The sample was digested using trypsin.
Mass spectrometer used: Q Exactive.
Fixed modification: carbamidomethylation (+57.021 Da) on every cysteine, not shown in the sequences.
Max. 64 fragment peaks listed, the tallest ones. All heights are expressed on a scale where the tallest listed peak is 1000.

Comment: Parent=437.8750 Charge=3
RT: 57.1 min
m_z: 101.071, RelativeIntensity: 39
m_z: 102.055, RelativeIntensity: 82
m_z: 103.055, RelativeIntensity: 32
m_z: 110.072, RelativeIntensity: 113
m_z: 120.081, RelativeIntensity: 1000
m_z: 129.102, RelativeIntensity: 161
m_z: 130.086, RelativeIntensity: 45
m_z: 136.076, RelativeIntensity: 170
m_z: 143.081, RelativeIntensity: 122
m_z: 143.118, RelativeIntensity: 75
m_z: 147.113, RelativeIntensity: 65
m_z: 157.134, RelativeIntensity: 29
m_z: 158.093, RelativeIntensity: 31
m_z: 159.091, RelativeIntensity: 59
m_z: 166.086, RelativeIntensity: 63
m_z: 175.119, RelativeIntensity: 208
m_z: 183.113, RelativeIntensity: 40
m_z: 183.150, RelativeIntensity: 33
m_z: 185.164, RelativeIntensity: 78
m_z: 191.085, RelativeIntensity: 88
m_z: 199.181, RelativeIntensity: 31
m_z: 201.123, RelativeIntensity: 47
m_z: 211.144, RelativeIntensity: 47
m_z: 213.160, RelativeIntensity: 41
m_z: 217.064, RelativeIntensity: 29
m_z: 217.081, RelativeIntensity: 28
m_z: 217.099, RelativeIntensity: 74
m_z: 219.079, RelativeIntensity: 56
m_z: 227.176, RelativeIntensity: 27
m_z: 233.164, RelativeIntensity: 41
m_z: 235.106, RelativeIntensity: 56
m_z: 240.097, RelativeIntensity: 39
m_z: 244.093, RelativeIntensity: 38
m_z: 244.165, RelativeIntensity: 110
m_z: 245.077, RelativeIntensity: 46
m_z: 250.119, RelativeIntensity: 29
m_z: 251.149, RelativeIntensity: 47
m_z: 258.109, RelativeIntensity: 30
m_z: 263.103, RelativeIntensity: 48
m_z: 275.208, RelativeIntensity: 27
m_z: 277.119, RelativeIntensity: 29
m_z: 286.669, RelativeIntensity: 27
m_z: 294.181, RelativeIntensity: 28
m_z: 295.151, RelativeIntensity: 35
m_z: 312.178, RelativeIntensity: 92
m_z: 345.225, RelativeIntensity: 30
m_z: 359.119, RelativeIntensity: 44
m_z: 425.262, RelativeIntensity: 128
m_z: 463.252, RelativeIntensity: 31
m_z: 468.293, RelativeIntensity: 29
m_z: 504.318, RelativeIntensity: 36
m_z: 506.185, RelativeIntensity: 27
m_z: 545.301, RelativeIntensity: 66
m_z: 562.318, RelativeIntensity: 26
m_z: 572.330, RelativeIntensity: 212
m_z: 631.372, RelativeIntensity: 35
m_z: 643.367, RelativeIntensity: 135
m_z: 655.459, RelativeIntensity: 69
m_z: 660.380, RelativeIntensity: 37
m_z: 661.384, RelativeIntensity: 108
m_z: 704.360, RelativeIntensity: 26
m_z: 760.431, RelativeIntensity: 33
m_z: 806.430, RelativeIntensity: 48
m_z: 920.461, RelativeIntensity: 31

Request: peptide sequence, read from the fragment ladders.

Charge 3+ and m/z 437.8750 put the neutral mass of the precursor at 1310.603 Da.

Take water plus a proton (19.018) as the start and read the y series from the C-terminus:
y1 175.119: +156.101 = R
y2 312.178: +137.059 = H
y3 425.262: +113.084 = L/I
y4 572.330: +147.068 = F
y5 643.367: +71.037 = A
y6 806.430: +163.063 = Y
Step from the final y ion to the whole peptide (MH+): 505.18 = an unread stretch

b fragments, read from the N-terminus, starting with one proton (1.007):
b2 263.103: +262.096 = perhaps D + F, or M + M (order unknown)
b4 506.185: +243.082 = perhaps D + Q, or E + N, or G + W (order unknown)

Sequence with mass gaps: {262.096}{243.082}YAFLHR. Each L may be isoleucine.

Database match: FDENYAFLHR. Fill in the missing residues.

262.096: FD, 262.095 by calculation
243.082: EN, 243.086 by calculation
The peptide's calculated mass is 1310.604 Da.

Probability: 99%
Ion assignments:
ion	m/z
imm(E)	102.055
imm(H)	110.072
imm(F)	120.081
imm(Y)	136.076
y1-NH3	158.093
y1	175.119
int. DE-CO	217.081
a2	235.106
int. EN	244.093
int. DE	245.077
int. LH	251.149
b2	263.103
y4(2+)	286.669
y2-NH3	295.151
y2	312.178
int. DEN	359.119
y3	425.262
b4	506.185
y4	572.330
y5	643.367
y6	806.430